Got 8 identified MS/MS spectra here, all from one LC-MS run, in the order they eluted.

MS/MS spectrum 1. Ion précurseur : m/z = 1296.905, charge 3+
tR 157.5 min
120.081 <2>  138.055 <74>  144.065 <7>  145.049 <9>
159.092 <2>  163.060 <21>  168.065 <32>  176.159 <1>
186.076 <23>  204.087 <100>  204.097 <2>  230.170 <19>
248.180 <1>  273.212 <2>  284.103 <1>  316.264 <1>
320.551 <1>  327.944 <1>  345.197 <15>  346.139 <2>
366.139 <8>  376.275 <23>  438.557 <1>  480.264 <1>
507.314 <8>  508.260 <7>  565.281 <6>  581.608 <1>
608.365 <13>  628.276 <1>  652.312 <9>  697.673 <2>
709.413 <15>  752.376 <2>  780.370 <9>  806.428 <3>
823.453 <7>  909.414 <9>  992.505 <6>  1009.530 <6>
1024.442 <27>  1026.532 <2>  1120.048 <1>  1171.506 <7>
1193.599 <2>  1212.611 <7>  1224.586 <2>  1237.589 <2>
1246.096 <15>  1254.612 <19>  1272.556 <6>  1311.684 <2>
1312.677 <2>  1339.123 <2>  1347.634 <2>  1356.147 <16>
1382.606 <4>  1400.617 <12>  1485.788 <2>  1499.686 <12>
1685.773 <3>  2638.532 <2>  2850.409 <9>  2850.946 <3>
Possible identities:
* [TMT6plex]-DYGSQEDFTQVWN[Glycan:HexNAc2Hex6]TTMK[TMT6plex] via the M+2 peak, probable
Theoretical neutral mass: 3885.6801 Da | Matched intensity: 83% | Species: Homo sapiens | Order not shown by the fragments: none
Peak identities: 120.081 (Imm-F), 138.055 (ox HexNAc fragment), 144.065 (ox HexNAc fragment), 159.092 (Imm-W), 168.065 (ox HexNAc-2H2O), 186.076 (ox HexNAc-H2O), 204.087 (ox HexNAc), 230.170 (whole tag), 345.197 (b1), 366.139 (ox HexHexNAc), 376.275 (y1), 480.264 (a2), 507.314 (y2), 508.260 (b2), 565.281 (b3), 608.365 (y3), 652.312 (b4), 709.413 (y4), 752.376 (a5), 780.370 (b5), 806.428 (y5-NH3), 823.453 (y5), 909.414 (b6), 992.505 (y6-NH3), 1009.530 (y6), 1024.442 (b7), 1171.506 (b8), 1254.612 (Y0++), 1272.556 (b9), 1356.147 (Y1++), 1382.606 (b10-H2O), 1400.617 (b10), 1499.686 (b11), 1685.773 (b12)

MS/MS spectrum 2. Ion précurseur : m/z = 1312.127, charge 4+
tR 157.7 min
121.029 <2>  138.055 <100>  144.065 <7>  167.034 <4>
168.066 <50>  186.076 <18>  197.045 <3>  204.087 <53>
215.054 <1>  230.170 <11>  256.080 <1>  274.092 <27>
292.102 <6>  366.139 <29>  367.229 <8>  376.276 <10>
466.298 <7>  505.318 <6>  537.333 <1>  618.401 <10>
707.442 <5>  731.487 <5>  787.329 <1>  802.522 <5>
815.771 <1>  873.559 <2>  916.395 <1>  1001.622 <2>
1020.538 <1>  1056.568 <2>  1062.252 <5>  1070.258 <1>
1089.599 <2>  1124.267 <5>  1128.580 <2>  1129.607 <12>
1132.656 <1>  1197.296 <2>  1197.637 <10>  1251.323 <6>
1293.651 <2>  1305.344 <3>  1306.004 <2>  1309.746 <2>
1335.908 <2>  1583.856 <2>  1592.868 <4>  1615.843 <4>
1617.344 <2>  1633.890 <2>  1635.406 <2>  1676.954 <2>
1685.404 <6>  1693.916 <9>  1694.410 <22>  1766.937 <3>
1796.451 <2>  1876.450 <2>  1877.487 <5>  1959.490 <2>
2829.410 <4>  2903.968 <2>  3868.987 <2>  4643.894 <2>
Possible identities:
* [TMT6plex]-HVAGLWAGLRETN[Glycan:HexNAc4Hex5Fuc1NeuAc1]TTSQMQAALLEK[TMT6plex] via the M+2 peak, probable
Theoretical neutral mass: 5242.4625 Da | Matched intensity: 84% | Species: Homo sapiens | Order not shown by the fragments: G4-L5, W6-Q17
Peak identities: 138.055 (ox HexNAc fragment), 144.065 (ox HexNAc fragment), 168.066 (ox HexNAc-2H2O), 186.076 (ox HexNAc-H2O), 204.087 (ox HexNAc), 230.170 (whole tag), 274.092 (ox NeuAc-H2O), 292.102 (ox NeuAc), 366.139 (ox HexHexNAc), 367.229 (b1), 376.276 (y1), 466.298 (b2), 505.318 (y2), 537.333 (b3), 618.401 (y3), 707.442 (b5), 731.487 (y4), 802.522 (y5), 873.559 (y6), 1001.622 (y7), 1129.607 (Y1+++), 1132.656 (y8), 1197.296 (Y2+++), 1197.637 (Y2+++ isotope), 1251.323 (Y3+++), 1305.344 (Y4+++), 1693.916 (Y1++), 1694.410 (Y1++ isotope), 1766.937 (Y1+Fuc++)

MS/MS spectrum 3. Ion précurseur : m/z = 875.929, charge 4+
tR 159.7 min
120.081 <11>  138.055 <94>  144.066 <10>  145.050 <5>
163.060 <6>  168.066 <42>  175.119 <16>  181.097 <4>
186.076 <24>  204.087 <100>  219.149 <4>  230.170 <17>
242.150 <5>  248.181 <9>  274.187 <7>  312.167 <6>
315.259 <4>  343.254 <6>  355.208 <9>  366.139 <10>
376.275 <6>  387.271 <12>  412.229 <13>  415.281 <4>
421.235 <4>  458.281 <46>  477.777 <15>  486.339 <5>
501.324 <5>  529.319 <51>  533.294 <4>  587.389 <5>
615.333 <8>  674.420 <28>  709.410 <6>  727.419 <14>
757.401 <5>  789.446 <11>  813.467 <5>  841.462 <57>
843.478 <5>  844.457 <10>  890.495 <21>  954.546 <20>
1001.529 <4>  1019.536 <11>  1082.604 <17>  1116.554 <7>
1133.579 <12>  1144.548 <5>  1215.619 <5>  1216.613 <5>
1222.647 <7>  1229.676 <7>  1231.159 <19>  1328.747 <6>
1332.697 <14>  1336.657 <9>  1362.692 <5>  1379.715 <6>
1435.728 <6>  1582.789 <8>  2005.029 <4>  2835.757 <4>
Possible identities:
* [TMT6plex]-LDAPTNLQFVNETDSTVLVR with an N-glycan of about 1038 Da, composition not settled, taking the precursor as the M+1 isotope peak, probable
Peak identities: 120.081 (Imm-F), 138.055 (ox HexNAc fragment), 144.066 (ox HexNAc fragment), 168.066 (ox HexNAc-2H2O), 175.119 (y1), 186.076 (ox HexNAc-H2O), 204.087 (ox HexNAc), 230.170 (whole tag), 242.150 (internal-LQ), 274.187 (y2), 315.259 (a1), 343.254 (b1), 366.139 (ox HexHexNAc), 387.271 (y3), 458.281 (b2), 486.339 (y4), 501.324 (a3), 529.319 (b3), 587.389 (y5), 674.420 (y6), 709.410 (b5-H2O), 727.419 (b5), 789.446 (y7), 813.467 (a6), 841.462 (b6), 890.495 (y8), 954.546 (b7), 1001.529 (y9-H2O), 1019.536 (y9), 1082.604 (b8), 1116.554 (y10-NH3), 1133.579 (y10), 1215.619 (y11-NH3), 1216.613 (y11-NH3 isotope), 1229.676 (b9), 1231.159 (Y0++), 1328.747 (b10), 1332.697 (Y1++), 1362.692 (y12-NH3), 1379.715 (y12)

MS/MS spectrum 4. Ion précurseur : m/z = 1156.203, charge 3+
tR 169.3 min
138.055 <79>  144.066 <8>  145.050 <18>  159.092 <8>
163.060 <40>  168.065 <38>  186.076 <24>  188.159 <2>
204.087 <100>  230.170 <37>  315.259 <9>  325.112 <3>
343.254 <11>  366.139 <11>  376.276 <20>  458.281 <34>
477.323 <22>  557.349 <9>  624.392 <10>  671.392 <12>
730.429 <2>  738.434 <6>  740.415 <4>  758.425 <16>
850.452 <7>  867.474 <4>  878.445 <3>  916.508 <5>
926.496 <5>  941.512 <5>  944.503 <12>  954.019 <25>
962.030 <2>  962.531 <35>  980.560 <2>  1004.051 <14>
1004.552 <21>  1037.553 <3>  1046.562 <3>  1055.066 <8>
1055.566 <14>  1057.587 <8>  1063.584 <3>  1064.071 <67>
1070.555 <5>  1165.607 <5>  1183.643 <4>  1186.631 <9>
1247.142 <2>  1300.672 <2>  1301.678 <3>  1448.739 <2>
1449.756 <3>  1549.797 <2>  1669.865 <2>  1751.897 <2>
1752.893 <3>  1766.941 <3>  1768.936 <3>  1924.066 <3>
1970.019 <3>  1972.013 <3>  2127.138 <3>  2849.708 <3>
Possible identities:
* [TMT6plex]-IDVNSWIEN[Glycan:HexNAc2Hex7]FTK[TMT6plex] via the M+2 peak, probable
Theoretical neutral mass: 3463.5793 Da | Matched intensity: 76% | Species: Homo sapiens | Order not shown by the fragments: none
Peak identities: 138.055 (ox HexNAc fragment), 144.066 (ox HexNAc fragment), 159.092 (Imm-W), 168.065 (ox HexNAc-2H2O), 186.076 (ox HexNAc-H2O), 204.087 (ox HexNAc), 230.170 (whole tag), 315.259 (a1), 343.254 (b1), 366.139 (ox HexHexNAc), 376.276 (y1), 458.281 (b2), 477.323 (y2), 557.349 (b3), 624.392 (y3), 671.392 (b4), 730.429 (a5), 738.434 (y4), 740.415 (b5-H2O), 758.425 (b5), 850.452 (y5-NH3), 867.474 (y5), 916.508 (a6), 926.496 (b6-H2O), 944.503 (b6), 962.531 (Y0++), 980.560 (y6), 1057.587 (b7), 1064.071 (Y1++), 1165.607 (Y2++), 1186.631 (b8), 1300.672 (b9), 1301.678 (b9 isotope), 1449.756 (y10-NH3), 1924.066 (Y0), 2127.138 (Y1)

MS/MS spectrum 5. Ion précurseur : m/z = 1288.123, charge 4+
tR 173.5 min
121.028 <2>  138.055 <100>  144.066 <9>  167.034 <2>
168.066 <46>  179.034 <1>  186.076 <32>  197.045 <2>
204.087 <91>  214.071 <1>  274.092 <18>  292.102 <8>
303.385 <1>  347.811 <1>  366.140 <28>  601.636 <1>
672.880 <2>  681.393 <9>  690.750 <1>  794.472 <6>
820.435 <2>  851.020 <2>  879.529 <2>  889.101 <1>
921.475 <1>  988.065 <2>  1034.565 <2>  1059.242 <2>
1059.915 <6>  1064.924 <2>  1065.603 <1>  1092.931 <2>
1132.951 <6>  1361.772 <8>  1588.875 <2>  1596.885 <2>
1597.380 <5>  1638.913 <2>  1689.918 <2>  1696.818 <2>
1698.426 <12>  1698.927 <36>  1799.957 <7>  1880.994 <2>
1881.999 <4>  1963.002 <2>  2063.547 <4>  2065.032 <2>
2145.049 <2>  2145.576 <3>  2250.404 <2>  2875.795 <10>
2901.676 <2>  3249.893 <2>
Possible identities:
* [TMT6plex]-LSLHRPALEDLLLGSEAN[Glycan:HexNAc5Hex4NeuAc1]LTC[Carbamidomethyl]TLTGLR via the M+2 peak, probable
Theoretical neutral mass: 5146.4575 Da | Matched intensity: 85% | Order not shown by the fragments: L1-D10, S15-N18, C21-R27
Peak identities: 138.055 (ox HexNAc fragment), 144.066 (ox HexNAc fragment), 168.066 (ox HexNAc-2H2O), 186.076 (ox HexNAc-H2O), 204.087 (ox HexNAc), 274.092 (ox NeuAc-H2O), 292.102 (ox NeuAc), 366.140 (ox HexHexNAc), 672.880 (b10-NH3++), 681.393 (b10++), 794.472 (b12++), 820.435 (y7), 851.020 (b13++), 879.529 (b14++), 921.475 (y8), 1034.565 (y9), 1064.924 (Y0+++), 1361.772 (b10), 1596.885 (Y0++), 1597.380 (Y0++ isotope), 1698.426 (Y1++), 1698.927 (Y1++ isotope), 1799.957 (Y2++), 1880.994 (Y3++)

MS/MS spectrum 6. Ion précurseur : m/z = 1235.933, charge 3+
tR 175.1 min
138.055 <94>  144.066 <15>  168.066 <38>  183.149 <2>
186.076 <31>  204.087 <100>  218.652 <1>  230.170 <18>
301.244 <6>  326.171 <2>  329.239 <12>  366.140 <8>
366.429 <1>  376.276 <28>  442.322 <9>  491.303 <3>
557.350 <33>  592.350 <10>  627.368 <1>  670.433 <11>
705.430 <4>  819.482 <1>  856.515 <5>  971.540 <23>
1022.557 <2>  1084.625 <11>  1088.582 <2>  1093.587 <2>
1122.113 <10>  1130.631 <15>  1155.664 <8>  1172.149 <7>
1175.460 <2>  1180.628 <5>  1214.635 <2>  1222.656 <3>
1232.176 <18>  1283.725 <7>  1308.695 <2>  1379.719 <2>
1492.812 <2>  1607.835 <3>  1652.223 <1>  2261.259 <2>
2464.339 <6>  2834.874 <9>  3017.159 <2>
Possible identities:
* [TMT6plex]-VIDLWDLAQSANLTDK[TMT6plex] with an N-glycan of about 1445 Da, composition not settled, taking the precursor as the M+1 isotope peak, probable
Peak identities: 138.055 (ox HexNAc fragment), 144.066 (ox HexNAc fragment), 168.066 (ox HexNAc-2H2O), 186.076 (ox HexNAc-H2O), 204.087 (ox HexNAc), 230.170 (whole tag), 301.244 (a1), 329.239 (b1), 366.140 (ox HexHexNAc), 376.276 (y1), 442.322 (b2), 491.303 (y2), 557.350 (b3), 592.350 (y3), 670.433 (b4), 705.430 (y4), 819.482 (y5), 856.515 (b5), 971.540 (b6), 1084.625 (b7), 1088.582 (y8-NH3), 1130.631 (Y0++), 1155.664 (b8), 1232.176 (Y1++), 1283.725 (b9)

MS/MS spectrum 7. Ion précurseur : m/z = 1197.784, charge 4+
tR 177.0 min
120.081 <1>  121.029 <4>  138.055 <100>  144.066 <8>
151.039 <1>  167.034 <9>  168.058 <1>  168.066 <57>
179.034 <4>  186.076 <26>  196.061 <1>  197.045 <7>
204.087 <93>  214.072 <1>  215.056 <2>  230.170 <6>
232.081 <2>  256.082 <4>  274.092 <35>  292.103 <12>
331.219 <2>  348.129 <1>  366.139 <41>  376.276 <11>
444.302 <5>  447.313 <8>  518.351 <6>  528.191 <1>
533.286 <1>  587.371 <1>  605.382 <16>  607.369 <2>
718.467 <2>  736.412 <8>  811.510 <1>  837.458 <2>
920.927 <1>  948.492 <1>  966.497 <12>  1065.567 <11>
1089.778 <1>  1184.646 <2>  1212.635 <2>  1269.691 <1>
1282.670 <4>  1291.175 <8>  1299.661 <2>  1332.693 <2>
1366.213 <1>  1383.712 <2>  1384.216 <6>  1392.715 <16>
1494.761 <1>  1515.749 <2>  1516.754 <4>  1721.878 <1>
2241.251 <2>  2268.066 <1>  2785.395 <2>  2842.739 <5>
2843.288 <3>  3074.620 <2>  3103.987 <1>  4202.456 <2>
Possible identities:
* [TMT6plex]-TLYETEVFSTDFSN[Glycan:HexNAc4Hex5NeuAc2]ISAAK[TMT6plex] via the M+2 peak, probable
Theoretical neutral mass: 4785.1089 Da | Matched intensity: 86% | Species: Homo sapiens | Order not shown by the fragments: T10-D11, F12-N14
Peak identities: 120.081 (Imm-F), 138.055 (ox HexNAc fragment), 144.066 (ox HexNAc fragment), 168.066 (ox HexNAc-2H2O), 186.076 (ox HexNAc-H2O), 204.087 (ox HexNAc), 230.170 (whole tag), 274.092 (ox NeuAc-H2O), 292.103 (ox NeuAc), 331.219 (b1), 366.139 (ox HexHexNAc), 376.276 (y1), 444.302 (b2), 447.313 (y2), 518.351 (y3), 528.191 (ox Hex2HexNAc), 587.371 (y4-H2O), 605.382 (y4), 607.369 (b3), 718.467 (y5), 736.412 (b4), 837.458 (b5), 948.492 (b6-H2O), 966.497 (b6), 1065.567 (b7), 1184.646 (a8), 1212.635 (b8), 1291.175 (Y0++), 1299.661 (b9), 1392.715 (Y1++), 1515.749 (b11), 1516.754 (b11 isotope)

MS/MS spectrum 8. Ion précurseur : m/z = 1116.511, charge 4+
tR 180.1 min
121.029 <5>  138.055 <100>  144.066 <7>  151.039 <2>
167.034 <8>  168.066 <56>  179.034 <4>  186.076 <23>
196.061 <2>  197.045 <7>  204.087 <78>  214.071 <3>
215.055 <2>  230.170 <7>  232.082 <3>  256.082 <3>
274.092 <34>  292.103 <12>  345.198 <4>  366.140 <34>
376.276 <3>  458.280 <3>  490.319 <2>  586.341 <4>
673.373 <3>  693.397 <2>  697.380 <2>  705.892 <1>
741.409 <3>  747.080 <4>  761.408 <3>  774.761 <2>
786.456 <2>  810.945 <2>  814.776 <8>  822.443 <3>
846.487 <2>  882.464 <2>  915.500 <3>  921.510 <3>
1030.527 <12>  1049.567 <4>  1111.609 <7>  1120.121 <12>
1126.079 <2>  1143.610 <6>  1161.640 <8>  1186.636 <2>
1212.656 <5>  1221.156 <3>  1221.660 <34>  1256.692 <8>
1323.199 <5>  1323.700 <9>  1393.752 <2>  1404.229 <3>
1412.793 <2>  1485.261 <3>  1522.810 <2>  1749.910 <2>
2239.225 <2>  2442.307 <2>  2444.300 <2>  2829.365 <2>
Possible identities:
* [TMT6plex]-DLQSLEDILHQVENK[TMT6plex] carrying about 2223 Da of N-glycan of unsettled composition, taking the precursor as the M+1 isotope peak, probable
Peak identities: 138.055 (ox HexNAc fragment), 144.066 (ox HexNAc fragment), 168.066 (ox HexNAc-2H2O), 186.076 (ox HexNAc-H2O), 204.087 (ox HexNAc), 230.170 (whole tag), 345.198 (b1), 366.140 (ox HexHexNAc), 376.276 (y1), 458.280 (b2), 490.319 (y2), 586.341 (b3), 673.373 (b4), 697.380 (b10++), 747.080 (Y0+++), 761.408 (b11++), 786.456 (b5), 810.945 (b12++), 814.776 (Y1+++), 846.487 (y5), 915.500 (b6), 1030.527 (b7), 1120.121 (Y0++), 1143.610 (b8), 1221.660 (Y1++), 1256.692 (b9), 1323.199 (Y2++), 1323.700 (Y2++ isotope), 1393.752 (b10), 1404.229 (Y3++), 1485.261 (Y4++), 1749.910 (b13), 2239.225 (Y0), 2442.307 (Y1)

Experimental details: The sample analysed here came from Homo sapiens. Sample details: material: lung tissue; clinical group: never-smoker lung adenocarcinoma without EGFR or ALK alteration; extract: tryptic peptides, high-pH reversed-phase fraction, global proteome; fraction: 9. Protease: trypsin. Peptides were fragmented with HCD and the spectra were recorded on Q Exactive.